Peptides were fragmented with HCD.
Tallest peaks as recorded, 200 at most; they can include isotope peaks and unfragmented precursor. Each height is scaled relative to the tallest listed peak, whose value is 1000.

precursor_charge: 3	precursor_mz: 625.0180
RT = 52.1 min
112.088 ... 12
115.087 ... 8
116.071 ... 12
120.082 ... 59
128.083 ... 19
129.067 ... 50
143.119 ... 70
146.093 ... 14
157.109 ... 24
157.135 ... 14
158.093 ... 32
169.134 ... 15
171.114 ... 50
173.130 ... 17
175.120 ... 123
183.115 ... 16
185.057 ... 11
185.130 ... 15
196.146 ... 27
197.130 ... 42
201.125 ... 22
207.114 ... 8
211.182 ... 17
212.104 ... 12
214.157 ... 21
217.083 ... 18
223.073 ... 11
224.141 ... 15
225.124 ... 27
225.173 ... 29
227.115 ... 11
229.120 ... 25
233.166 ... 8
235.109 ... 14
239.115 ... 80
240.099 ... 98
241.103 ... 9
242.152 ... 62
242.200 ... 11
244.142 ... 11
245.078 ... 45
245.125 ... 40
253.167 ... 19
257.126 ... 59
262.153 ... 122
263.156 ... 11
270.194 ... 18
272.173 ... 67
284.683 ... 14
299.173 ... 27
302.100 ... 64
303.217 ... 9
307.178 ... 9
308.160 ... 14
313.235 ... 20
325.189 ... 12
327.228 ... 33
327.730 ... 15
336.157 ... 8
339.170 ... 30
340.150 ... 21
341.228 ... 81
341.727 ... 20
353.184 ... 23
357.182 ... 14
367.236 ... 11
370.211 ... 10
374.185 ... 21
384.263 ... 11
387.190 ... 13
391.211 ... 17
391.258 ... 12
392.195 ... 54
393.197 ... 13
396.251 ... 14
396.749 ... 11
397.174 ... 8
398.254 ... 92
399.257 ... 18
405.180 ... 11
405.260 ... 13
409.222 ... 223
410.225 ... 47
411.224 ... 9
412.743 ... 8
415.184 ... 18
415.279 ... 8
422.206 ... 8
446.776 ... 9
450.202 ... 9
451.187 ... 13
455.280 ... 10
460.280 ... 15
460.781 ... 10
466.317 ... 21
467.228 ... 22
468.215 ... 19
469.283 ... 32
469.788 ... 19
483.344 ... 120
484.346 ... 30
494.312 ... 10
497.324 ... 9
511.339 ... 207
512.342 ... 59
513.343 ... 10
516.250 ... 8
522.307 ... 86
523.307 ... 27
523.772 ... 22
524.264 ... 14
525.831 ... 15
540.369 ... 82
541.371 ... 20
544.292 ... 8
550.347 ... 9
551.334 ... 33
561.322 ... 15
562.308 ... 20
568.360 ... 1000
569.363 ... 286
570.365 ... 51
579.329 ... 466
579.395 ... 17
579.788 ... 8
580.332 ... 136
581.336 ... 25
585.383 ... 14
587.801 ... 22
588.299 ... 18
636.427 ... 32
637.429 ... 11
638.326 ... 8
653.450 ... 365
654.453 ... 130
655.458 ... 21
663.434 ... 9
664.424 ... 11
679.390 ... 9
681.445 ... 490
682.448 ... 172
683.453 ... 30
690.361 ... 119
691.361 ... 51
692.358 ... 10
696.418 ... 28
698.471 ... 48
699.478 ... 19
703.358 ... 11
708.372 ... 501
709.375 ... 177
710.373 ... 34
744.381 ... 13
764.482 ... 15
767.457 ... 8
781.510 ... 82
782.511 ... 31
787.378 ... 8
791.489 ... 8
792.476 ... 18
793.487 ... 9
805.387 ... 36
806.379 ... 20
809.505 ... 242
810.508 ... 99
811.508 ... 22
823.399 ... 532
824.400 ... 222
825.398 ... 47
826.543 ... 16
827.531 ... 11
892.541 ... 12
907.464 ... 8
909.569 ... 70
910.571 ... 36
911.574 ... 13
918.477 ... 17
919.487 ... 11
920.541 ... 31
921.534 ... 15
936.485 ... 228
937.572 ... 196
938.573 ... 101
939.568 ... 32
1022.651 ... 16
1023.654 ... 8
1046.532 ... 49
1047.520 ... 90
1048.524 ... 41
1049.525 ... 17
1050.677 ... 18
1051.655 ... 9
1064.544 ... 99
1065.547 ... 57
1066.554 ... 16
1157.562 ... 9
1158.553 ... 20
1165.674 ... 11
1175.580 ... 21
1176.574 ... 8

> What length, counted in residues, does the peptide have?
Residue count: 17.

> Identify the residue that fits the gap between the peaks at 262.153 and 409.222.
With a residue mass of 147.068, phenylalanine (F) matches the gap of 147.069.

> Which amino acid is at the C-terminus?
Arginine, i.e. R.

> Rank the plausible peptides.
RLAGLGLQQLDEGLFSR, 0.99

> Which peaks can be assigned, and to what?
568.360 (b6), 823.399 (y7), 708.372 (y6), 681.445 (b7), 579.329 (y5), 653.450 (a7), 569.363 (b6 isotope), 809.505 (b8), 936.485 (y8), 409.222 (y3), 824.400 (y7 isotope), 511.339 (b5), 937.572 (b9), 709.375 (y6 isotope), 682.448 (b7 isotope), 580.332 (y5 isotope), 654.453 (a7 isotope), 175.120 (y1), 262.153 (y2), 483.344 (a5), 690.361 (y6-H2O), 938.573 (b9 isotope), 810.508 (b8 isotope), 1064.544 (y9), 398.254 (b4), 1047.520 (y9-NH3), 522.307 (y4), 781.510 (a8), 540.369 (a6), 341.228 (b3), 909.569 (a9), 143.119 (int(GL-CO)), 302.100 (int(DEG)), 242.152 (int(LQ)), 512.342 (b5 isotope), 120.082 (imm(F)), 257.126 (int(QQ)), 1065.547 (y9 isotope), 392.195 (y3-NH3), 691.361 (y6-H2O isotope), 570.365 (b6 2nd isotope), 129.067 (int(AG)), 171.114 (int(GL)), 1046.532 (y9-H2O), 825.398 (y7 2nd isotope), 410.225 (y3 isotope), 245.078 (int(DE)), 1048.524 (y9-NH3 isotope), 245.125 (y2-NH3), 805.387 (y7-H2O), 910.571 (a9 isotope), 710.373 (y6 2nd isotope), 551.334 (b6-NH3), 158.093 (y1-NH3), 939.568 (b9 2nd isotope), 469.283 (b9++), 920.541 (b9-NH3), 782.511 (a8 isotope), 683.453 (b7 2nd isotope), 484.346 (a5 isotope), 299.173 (int(GLQ)), 523.307 (y4 isotope), 229.120 (int(LD)), 581.336 (y5 2nd isotope), 157.109 (y1-H2O), 811.508 (b8 2nd isotope), 201.125 (int(LD-CO)), 587.801 (y10-H2O++), 523.772 (y9-H2O++), 655.458 (a7 2nd isotope), 1175.580 (y10-NH3), 214.157 (int(LQ-CO)), 806.379 (y7-NH3), 313.235 (a3), 541.371 (a6 isotope), 562.308 (y5-NH3), 469.788 (b9++ isotope), 253.167 (b2-NH3), 792.476 (b8-NH3), 588.299 (y10-H2O++ isotope), 399.257 (b4 isotope), 415.184 (int(LDEG)), 217.083 (int(DE-CO)), 270.194 (b2), 918.477 (y8-H2O), 1049.525 (y9-NH3 2nd isotope), 391.211 (y3-H2O), 1066.554 (y9 2nd isotope), 185.130 (int(LA)), 561.322 (y5-H2O), 460.280 (b9-H2O++), 525.831 (b10++), 396.251 (b8-H2O++), 524.264 (y9-NH3++), 235.109 (int(FS)), 284.683 (b6++), 157.135 (int(LA-CO)), 357.182 (int(QLD)), 405.260 (b8++), 393.197 (y3-NH3 isotope), 911.574 (a9 2nd isotope), 112.088 (imm(R-NH3)), 664.424 (b7-NH3), 242.200 (a2), 263.156 (y2 isotope), 396.749 (b8-H2O++ isotope), 1165.674 (b11), 919.487 (y8-H2O isotope), 244.142 (y2-H2O), 460.781 (b9-H2O++ isotope), 370.211 (int(LQQ)), 513.343 (b5 2nd isotope), 494.312 (b5-NH3), 663.434 (b7-H2O), 550.347 (b6-H2O), 411.224 (y3 2nd isotope), 207.114 (int(FS-CO)), 1176.574 (y10-NH3 isotope), 791.489 (b8-H2O)

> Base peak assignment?
The m/z 568.360 peak is b6, meaning the first 6 residues (RLAGLG), charge 1+.

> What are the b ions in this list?
b2, b3, b4, b5, b6, b7, b8, b9, b10 and b11.

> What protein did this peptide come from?
Vasorin (VASN, Q6EMK4), residues 198 to 214.